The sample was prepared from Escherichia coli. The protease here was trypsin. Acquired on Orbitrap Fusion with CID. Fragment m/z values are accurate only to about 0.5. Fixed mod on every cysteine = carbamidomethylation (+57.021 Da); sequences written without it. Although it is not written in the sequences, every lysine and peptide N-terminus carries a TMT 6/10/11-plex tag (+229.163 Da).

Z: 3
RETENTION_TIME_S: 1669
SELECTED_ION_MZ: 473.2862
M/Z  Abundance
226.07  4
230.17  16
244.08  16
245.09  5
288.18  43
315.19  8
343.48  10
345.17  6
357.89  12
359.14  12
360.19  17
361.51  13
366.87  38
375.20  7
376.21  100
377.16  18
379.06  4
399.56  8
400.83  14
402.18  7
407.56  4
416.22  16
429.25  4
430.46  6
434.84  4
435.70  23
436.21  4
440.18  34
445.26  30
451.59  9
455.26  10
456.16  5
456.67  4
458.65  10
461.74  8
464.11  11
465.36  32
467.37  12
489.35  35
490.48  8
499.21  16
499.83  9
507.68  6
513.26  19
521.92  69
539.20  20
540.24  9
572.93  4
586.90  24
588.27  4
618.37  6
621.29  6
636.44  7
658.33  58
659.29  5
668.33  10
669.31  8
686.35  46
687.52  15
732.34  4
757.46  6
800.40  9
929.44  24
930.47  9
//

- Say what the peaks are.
  376.21: y1; 521.92: b7(2+); 686.35: b4; 366.87: y4(2+); 489.35: y2; 465.36: b6(2+); 929.44: b6; 377.16: y1+i; 416.22: y5(2+); 687.52: b4+i; 400.83: b5(2+); 467.37: p-H2O(3+); 668.33: b4-H2O; 930.47: b6+i; 800.40: b5; 490.48: y2+i; 618.37: y3; 732.34: y4

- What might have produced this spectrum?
    EDLVNEIK [99%]